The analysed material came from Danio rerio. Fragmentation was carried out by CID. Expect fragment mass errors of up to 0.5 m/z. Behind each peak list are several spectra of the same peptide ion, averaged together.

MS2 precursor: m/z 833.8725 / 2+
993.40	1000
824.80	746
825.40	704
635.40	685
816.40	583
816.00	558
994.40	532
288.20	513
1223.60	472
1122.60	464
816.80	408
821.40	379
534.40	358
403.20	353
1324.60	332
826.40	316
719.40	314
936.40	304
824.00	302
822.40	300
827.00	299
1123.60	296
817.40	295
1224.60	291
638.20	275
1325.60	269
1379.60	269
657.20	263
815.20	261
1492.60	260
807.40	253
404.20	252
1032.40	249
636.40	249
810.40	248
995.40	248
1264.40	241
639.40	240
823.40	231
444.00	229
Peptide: DNLTTEGDWTMDIR (prob. 99%)
Modifications: none
Chemical formula: C69H107N19O27S
Theoretical neutral mass: 1665.7305 Da
Intensity explained: 60%
Interpreted peaks:
y(2)	288.20
y(3)	403.20
y(4)	534.40
y(5)	635.40
y(6)	821.40
y(7)	936.40
y(8)	993.40
y(9)	1122.60
y(10)	1223.60
y(11)	1324.60
y(12)²⁺	719.40
b(9)	1032.40
b(11)	1264.40
b(12)	1379.60
b(13)	1492.60
b(6)-NH3	657.20
precursor-H2O²⁺	824.80
y(5) 13C	636.40
y(8) 13C	994.40
y(9) 13C	1123.60
y(10) 13C	1224.60
y(11) 13C	1325.60